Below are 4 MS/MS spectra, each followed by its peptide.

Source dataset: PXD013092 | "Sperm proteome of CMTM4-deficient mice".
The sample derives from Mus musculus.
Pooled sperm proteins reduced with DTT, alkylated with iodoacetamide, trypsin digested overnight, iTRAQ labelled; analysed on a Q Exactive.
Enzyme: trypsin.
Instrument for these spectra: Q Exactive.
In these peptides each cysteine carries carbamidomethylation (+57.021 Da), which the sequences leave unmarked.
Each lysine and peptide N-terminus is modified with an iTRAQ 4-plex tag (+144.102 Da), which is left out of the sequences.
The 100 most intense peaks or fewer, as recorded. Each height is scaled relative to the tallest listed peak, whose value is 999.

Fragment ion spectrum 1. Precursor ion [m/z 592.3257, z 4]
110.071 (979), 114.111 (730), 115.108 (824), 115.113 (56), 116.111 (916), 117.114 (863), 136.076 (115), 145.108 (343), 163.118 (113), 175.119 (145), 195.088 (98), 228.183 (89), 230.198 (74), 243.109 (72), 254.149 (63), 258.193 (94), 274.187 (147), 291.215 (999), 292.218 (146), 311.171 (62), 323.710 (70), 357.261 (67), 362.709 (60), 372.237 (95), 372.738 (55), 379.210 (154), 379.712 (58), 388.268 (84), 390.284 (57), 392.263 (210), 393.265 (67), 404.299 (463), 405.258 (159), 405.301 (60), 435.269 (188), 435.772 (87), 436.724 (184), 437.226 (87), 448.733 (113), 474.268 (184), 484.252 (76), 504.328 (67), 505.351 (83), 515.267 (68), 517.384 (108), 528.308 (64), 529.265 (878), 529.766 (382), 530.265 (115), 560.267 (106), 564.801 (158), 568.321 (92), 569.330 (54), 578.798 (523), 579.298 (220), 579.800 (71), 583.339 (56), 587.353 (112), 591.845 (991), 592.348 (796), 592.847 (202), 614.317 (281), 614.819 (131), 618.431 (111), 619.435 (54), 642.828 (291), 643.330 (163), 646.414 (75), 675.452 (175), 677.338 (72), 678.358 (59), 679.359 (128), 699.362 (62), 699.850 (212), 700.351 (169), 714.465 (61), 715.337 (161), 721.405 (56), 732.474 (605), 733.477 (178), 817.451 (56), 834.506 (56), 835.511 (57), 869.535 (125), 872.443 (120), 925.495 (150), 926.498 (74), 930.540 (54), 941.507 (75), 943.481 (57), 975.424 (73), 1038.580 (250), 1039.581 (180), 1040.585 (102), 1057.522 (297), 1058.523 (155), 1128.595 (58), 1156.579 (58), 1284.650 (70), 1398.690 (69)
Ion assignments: 110.071 is immonium H, 114.111 is reporter ion, 115.108 is reporter ion, 115.113 is reporter ion, 116.111 is reporter ion, 117.114 is reporter ion, 145.108 is intact tag, 195.088 is int(HG), 230.198 is a1, 243.109 is int(AGN), 258.193 is b1, 274.187 is y1-NH3, 291.215 is y1, 292.218 is y1 13C, 379.210 is b5²⁺, 379.712 is b5²⁺ 13C, 404.299 is y2, 405.301 is y2 13C, 435.269 is y7²⁺, 435.772 is y7²⁺ 13C, 436.724 is b6²⁺, 437.226 is b6²⁺ 13C, 517.384 is y3, 528.308 is b3-NH3, 529.265 is b8²⁺, 529.766 is b8²⁺ 13C, 530.265 is b8²⁺ 13C2, 578.798 is b9²⁺, 579.298 is b9²⁺ 13C, 579.800 is b9²⁺ 13C2, 614.317 is b10²⁺, 614.819 is b10²⁺ 13C, 618.431 is y4, 619.435 is y4 13C, 642.828 is b11²⁺, 643.330 is b11²⁺ 13C, 675.452 is y5, 699.850 is b12²⁺, 700.351 is b12²⁺ 13C, 714.465 is y6-H2O, 732.474 is y6, 733.477 is y6 13C, 869.535 is y7, 872.443 is b6, 943.481 is b7, 1057.522 is b8, 1058.523 is b8 13C, 1284.650 is b11, 1398.690 is b12
Candidates, best first:
  IMRPDDANVAGNVHGGTILK (99%)

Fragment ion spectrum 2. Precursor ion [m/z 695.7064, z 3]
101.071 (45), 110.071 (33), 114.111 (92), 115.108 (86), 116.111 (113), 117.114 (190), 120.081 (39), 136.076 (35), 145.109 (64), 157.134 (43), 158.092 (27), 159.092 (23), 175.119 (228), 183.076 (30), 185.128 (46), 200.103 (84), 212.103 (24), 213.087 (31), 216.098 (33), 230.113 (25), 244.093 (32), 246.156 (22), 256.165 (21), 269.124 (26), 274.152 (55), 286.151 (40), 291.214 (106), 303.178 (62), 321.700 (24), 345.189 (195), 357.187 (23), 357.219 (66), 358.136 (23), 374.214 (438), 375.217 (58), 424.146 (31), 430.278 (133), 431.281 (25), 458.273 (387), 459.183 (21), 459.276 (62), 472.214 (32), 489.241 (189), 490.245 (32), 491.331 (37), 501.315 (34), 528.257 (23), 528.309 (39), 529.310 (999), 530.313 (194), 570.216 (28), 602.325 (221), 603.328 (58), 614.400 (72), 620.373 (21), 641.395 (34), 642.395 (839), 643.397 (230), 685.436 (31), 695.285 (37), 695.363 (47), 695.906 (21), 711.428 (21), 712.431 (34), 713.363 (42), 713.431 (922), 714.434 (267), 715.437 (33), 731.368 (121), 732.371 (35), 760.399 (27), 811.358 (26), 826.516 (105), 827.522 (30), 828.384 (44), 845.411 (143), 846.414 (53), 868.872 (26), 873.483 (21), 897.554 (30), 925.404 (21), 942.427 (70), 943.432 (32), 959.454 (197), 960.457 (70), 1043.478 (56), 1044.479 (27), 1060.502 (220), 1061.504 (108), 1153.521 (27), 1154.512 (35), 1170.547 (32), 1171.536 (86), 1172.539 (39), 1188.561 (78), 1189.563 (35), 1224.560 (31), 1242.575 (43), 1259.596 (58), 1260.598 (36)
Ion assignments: 101.071 is immonium Q, 114.111 is reporter ion, 115.108 is reporter ion, 116.111 is reporter ion, 117.114 is reporter ion, 145.109 is intact tag, 157.134 is int(AI-CO), 158.092 is y1-NH3, 175.119 is y1, 185.128 is int(AI), 200.103 is int(AQ), 212.103 is int(QT-H2O), 216.098 is int(TN), 230.113 is int(QT), 244.093 is int(NE), 246.156 is a1, 256.165 is int(AIA), 274.152 is b1, 286.151 is y2-NH3, 303.178 is y2, 345.189 is b2, 357.187 is y3-NH3, 358.136 is int(NNE), 374.214 is y3, 375.217 is y3 13C, 430.278 is a3, 431.281 is a3 13C, 458.273 is b3, 459.183 is int(TNNE), 459.276 is b3 13C, 472.214 is y4-NH3, 489.241 is y4, 490.245 is y4 13C, 501.315 is a4, 529.310 is b4, 530.313 is b4 13C, 602.325 is y5, 603.328 is y5 13C, 614.400 is a5, 642.395 is b5, 643.397 is b5 13C, 685.436 is a6, 713.363 is y6-H2O, 713.431 is b6, 714.434 is b6 13C, 715.437 is b6 13C2, 731.368 is y6, 732.371 is y6 13C, 826.516 is b7, 827.522 is b7 13C, 828.384 is y7-NH3, 845.411 is y7, 846.414 is y7 13C, 897.554 is b8, 942.427 is y8-NH3, 943.432 is y8-NH3 13C, 959.454 is y8, 960.457 is y8 13C, 1043.478 is y9-NH3, 1044.479 is y9-NH3 13C, 1060.502 is y9, 1061.504 is y9 13C, 1170.547 is y10-H2O, 1171.536 is y10-NH3, 1172.539 is y10-NH3 13C, 1188.561 is y10, 1189.563 is y10 13C, 1242.575 is y11-NH3, 1259.596 is y11, 1260.598 is y11 13C
Candidates, best first:
  EAIALAIAQTNNELDAQR (99%)

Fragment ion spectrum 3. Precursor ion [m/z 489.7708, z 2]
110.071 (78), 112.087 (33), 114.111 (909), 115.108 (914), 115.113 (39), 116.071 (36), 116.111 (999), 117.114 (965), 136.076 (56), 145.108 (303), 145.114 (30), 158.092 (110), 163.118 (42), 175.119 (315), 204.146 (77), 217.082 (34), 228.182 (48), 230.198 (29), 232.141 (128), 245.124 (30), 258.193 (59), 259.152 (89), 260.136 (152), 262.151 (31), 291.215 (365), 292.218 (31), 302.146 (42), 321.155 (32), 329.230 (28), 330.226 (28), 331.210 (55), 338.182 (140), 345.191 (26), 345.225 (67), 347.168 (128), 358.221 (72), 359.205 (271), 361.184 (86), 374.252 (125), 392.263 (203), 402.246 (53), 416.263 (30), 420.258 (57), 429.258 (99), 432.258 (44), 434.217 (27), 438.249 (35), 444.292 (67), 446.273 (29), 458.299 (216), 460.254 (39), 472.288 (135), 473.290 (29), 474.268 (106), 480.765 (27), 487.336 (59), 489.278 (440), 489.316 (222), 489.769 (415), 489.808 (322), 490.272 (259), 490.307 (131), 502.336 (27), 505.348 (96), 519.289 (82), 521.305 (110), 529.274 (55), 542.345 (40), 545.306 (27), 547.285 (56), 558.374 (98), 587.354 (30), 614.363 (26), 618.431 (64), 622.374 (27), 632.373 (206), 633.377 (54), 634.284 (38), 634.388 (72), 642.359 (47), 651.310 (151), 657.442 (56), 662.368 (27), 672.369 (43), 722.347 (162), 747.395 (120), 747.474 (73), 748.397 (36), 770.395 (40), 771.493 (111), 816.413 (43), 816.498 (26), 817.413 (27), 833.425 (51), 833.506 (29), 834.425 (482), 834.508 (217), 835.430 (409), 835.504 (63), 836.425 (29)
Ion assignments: 112.087 is immonium R-NH3, 114.111 is reporter ion, 115.108 is reporter ion, 115.113 is reporter ion, 116.111 is reporter ion, 117.114 is reporter ion, 145.108 is intact tag, 158.092 is y1-NH3, 175.119 is y1, 204.146 is a1, 232.141 is b1, 245.124 is y2-NH3, 262.151 is y2, 302.146 is y3-NH3, 347.168 is b2, 432.258 is y4, 460.254 is b3, 480.765 is precursor-H2O²⁺, 489.769 is precursor²⁺, 490.272 is precursor²⁺ 13C, 519.289 is y5, 529.274 is b4-H2O, 547.285 is b4, 614.363 is y6-H2O, 632.373 is y6, 633.377 is y6 13C, 642.359 is b5-H2O, 747.395 is y7, 748.397 is y7 13C
Candidates, best first:
  SDLSLGSR (99%)

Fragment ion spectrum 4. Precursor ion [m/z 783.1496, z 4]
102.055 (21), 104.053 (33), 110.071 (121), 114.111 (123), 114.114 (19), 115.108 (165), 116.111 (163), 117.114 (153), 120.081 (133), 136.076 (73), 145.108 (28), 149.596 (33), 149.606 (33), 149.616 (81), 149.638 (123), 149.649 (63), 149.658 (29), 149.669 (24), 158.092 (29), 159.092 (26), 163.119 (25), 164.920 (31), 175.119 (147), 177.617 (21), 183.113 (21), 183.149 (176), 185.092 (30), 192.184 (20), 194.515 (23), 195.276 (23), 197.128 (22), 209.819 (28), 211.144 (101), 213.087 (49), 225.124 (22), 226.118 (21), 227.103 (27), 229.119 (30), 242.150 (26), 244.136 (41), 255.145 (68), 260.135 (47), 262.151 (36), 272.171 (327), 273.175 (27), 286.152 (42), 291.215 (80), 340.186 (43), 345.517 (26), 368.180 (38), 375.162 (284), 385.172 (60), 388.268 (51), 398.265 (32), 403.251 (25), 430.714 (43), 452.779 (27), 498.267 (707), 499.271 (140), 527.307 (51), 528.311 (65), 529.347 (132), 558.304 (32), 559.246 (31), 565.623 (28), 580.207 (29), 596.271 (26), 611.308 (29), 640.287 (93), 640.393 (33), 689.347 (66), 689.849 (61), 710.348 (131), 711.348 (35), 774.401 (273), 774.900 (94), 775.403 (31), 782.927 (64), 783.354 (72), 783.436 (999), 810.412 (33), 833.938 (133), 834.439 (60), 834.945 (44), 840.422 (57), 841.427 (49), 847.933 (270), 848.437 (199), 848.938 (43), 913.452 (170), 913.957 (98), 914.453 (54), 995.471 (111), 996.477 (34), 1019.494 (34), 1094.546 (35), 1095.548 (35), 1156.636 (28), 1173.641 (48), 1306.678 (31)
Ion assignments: 102.055 is immonium E, 104.053 is immonium M, 110.071 is immonium H, 114.111 is reporter ion, 114.114 is reporter ion, 115.108 is reporter ion, 116.111 is reporter ion, 117.114 is reporter ion, 120.081 is immonium F, 145.108 is intact tag, 158.092 is y1-NH3, 175.119 is y1, 183.149 is int(PI-CO), 185.092 is int(PS), 197.128 is int(VP), 211.144 is int(PI), 213.087 is int(DP), 227.103 is int(PE), 229.119 is int(DL), 255.145 is y2-NH3, 260.135 is b1, 272.171 is y2, 273.175 is y2 13C, 375.162 is b2, 498.267 is y4, 499.271 is y4 13C, 559.246 is b4, 565.623 is b14³⁺, 596.271 is y5-NH3, 689.347 is b11²⁺, 689.849 is b11²⁺ 13C, 710.348 is y6, 711.348 is y6 13C, 774.401 is b13²⁺, 774.900 is b13²⁺ 13C, 775.403 is b13²⁺ 13C2, 847.933 is b14²⁺, 848.437 is b14²⁺ 13C, 848.938 is b14²⁺ 13C2, 913.452 is b15²⁺, 913.957 is b15²⁺ 13C, 914.453 is b15²⁺ 13C2, 995.471 is y9, 996.477 is y9 13C, 1094.546 is y10, 1095.548 is y20-H2O²⁺
Candidates, best first:
  DDPSLHLRPSDLGFMPIVGEVPDPEPR (99%)